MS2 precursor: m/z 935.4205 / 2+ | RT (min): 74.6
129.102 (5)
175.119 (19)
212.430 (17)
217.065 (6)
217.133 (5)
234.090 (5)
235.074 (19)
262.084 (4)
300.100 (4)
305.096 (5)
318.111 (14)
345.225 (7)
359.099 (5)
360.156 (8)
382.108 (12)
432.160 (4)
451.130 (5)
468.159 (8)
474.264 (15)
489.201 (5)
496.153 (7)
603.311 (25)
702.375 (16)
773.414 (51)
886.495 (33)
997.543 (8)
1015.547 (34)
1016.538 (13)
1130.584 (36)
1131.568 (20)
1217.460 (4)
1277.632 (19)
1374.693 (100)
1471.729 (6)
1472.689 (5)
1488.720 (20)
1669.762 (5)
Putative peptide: M[Oxidation]SM[Oxidation]NPFDEIAVEEAVR
Confidence in the match: 99%
Other possibilities: none
PTMs: oxidation on M1 and oxidation on M3 | Theoretical neutral mass: 1868.8285 Da | Bond coverage: 13 of 15 | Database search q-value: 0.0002 | Source protein: Electron transfer flavoprotein subunit beta (HYPDE_40943, N0BC81) | Protein positions: 33-48 | Neutral mass: 1868.826 Da
Ions assigned: y_12 at 1374.693, y_7 at 773.414, y_10 at 1130.584, y_9 at 1015.547, y_8 at 886.495, y_5 at 603.311, y_13 at 1488.720, y_11 at 1277.632, b_2 at 235.074, y_1 at 175.119, y_6 at 702.375, y_4 at 474.264, b_3-CH4SO at 318.111, b_3 at 382.108, PFD internal at 360.156, a_4 at 468.159, y_9-H2O at 997.543, y_3 at 345.225, b_4 at 496.153, b_2-H2O at 217.065, y_13-NH3 at 1471.729, PFDE internal at 489.201, M[Oxidation]N-CO internal at 234.090, M[Oxidation]N internal at 262.084

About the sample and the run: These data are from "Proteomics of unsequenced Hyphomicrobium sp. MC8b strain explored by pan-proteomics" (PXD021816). The sample was obtained from Hyphomicrobium sp. MC8b. Sample details: strain: MC8b; material: cells; medium: mineral minimal medium; time: exponential phase; genome: PRJEB40967. The sample was digested using trypsin. Which instrument? Q Exactive HF.